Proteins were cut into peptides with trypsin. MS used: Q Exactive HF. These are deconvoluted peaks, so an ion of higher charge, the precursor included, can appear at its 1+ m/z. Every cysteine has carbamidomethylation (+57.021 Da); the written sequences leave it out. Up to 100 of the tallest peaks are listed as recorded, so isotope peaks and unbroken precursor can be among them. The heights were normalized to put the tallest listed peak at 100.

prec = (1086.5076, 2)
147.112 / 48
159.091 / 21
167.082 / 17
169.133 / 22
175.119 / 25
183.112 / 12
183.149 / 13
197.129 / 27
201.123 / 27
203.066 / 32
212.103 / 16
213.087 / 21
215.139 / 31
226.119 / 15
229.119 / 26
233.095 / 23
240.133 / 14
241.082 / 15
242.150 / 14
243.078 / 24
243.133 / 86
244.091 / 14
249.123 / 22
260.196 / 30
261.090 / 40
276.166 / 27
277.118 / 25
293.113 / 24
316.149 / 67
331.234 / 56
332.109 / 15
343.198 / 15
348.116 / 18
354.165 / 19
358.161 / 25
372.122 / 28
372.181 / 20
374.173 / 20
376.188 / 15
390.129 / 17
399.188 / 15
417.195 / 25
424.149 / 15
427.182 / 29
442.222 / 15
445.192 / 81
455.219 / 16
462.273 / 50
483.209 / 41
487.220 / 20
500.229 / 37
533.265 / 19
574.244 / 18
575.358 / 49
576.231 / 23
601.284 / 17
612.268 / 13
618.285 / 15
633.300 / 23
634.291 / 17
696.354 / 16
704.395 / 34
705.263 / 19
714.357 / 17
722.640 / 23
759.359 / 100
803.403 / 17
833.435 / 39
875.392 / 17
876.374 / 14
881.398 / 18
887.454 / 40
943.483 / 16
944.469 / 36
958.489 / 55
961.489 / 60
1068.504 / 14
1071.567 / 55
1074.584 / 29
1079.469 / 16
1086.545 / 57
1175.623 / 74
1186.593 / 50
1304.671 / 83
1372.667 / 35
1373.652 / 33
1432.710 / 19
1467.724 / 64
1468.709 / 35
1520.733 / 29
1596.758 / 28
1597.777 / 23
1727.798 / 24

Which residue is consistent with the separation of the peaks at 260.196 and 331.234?
Gap 71.038: alanine (A), residue mass 71.037.

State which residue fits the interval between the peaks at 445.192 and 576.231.
The match is methionine (M): gap 131.039, residue mass 131.040.

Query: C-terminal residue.
K, lysine.

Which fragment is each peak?
147.11 -> y_1, 203.07 -> b_2, 260.20 -> y_2, 316.15 -> b_3, 331.23 -> y_3, 343.20 -> int. TLQ, 358.16 -> int. DLE, 372.12 -> int. EMQ(deam)-H2O, 374.17 -> int. LEM, 390.13 -> int. EMQ(deam), 417.20 -> a_4, 424.15 -> int. MQ(deam)Y, 427.18 -> b_4-H2O, 445.19 -> b_4, 462.27 -> y_4, 500.23 -> int. LQEE, 575.36 -> y_5, 576.23 -> b_5, 704.40 -> y_6, 705.26 -> b_6, 833.44 -> y_7, 943.48 -> y_8-H2O, 944.47 -> y_8-NH3, 961.49 -> y_8, 1074.58 -> y_9, 1175.62 -> y_10, 1304.67 -> y_11, 1467.72 -> y_12, 1596.76 -> y_13, 1727.80 -> y_14

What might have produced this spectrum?
SDLEMQ(deam)YETLQEELMALK - 0.99

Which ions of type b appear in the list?
b2, b3, b4, b5 and b6.

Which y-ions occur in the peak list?
y1, y2, y3, y4, y5, y6, y7, y8, y9, y10, y11, y12, y13 and y14.